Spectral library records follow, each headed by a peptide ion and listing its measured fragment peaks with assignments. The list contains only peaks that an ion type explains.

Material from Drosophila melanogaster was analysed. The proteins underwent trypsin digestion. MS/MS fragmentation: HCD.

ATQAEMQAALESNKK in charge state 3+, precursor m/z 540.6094
101.072	66	immonium Q
104.054	30	immonium M
129.103	33	y1-H2O
145.098	68	a2
147.114	20	y1
155.082	50	b2-H2O
172.109	18	internal QA-CO
173.093	54	b2
183.078	15	internal AE-H2O
200.104	19	internal QA
201.088	28	internal AE
230.114	14	internal TQ
260.108	27	internal MQ
283.141	17	b3-H2O
301.152	14	b3
329.147	15	internal QAE
476.285	37	y4
605.328	54	y5
660.339	26	y12++
715.361	14	y13-H2O++
715.857	22	y13-NH3++
718.413	80	y6
789.451	77	y7
860.488	100	y8
971.522	13	y9-NH3
988.547	30	y9
1119.589	23	y10
Posterior probability: 99%

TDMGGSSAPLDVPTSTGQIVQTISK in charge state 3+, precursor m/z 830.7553
104.053	23	immonium M
129.103	25	y1-H2O
147.113	27	y1
171.114	33	internal PT-CO
199.109	31	internal PT
201.124	26	internal IS
217.083	34	b2
234.146	44	y2
286.141	35	internal PTS
326.173	100	internal PLD
425.242	33	internal PLDV
448.278	30	y4
572.269	23	internal PTSTGQ
576.338	34	y5
675.408	79	y6
680.379	34	y13++
689.259	56	b8-H2O
707.269	61	b8
788.490	41	y7
973.572	66	y9
1032.431	32	b11
1074.612	21	y10
1113.494	31	b12-H2O
1131.499	19	b12
1161.654	43	y11
1262.698	35	y12
1341.739	26	y13-H2O
1359.756	96	y13
Posterior probability: 99%

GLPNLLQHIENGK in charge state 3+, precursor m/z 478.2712
102.056	22	immonium E
110.072	27	immonium H
129.103	57	y1-H2O
130.087	56	y1-NH3
143.119	100	a2
147.114	39	y1
171.114	24	b2
325.188	35	internal LPN
697.365	30	y6
825.426	17	y7
938.508	18	y8
1051.596	17	y9
Posterior probability: 99%